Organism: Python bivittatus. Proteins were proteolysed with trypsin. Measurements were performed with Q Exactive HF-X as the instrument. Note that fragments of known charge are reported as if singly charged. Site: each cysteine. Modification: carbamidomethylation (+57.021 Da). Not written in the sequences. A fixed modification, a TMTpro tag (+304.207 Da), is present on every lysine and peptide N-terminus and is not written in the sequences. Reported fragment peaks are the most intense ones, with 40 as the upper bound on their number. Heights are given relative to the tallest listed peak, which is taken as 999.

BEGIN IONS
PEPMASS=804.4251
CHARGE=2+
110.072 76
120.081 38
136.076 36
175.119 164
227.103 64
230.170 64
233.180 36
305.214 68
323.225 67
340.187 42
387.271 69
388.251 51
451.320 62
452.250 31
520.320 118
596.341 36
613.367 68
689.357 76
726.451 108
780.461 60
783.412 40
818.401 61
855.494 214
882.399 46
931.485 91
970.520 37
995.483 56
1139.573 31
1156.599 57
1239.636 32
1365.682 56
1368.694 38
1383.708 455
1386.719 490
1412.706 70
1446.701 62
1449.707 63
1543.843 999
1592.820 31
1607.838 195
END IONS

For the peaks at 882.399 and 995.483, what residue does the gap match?
A gap of 113.084 fits leucine or isoleucine (L/I), residue mass 113.084.

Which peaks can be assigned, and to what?
y1 175.12
y3 387.27
y5 613.37
y6 726.45
y7 855.49
y8 970.52
y9 1156.60
b1 452.25
b4 882.40
b5 995.48
y5-NH3 596.34
y9-NH3 1139.57
b3-CH4SO 689.36
b4-CH4SO 818.40
b5-CH4SO 931.49
parent 1607.84
internal ELP 340.19
cleaved tag 305.21

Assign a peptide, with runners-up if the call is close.
  M(ox)WDELPEIVR, 0.99

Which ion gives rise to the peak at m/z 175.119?
The ion y1 gives the peak at m/z 175.119; it corresponds to the last residue (R), charge 1+.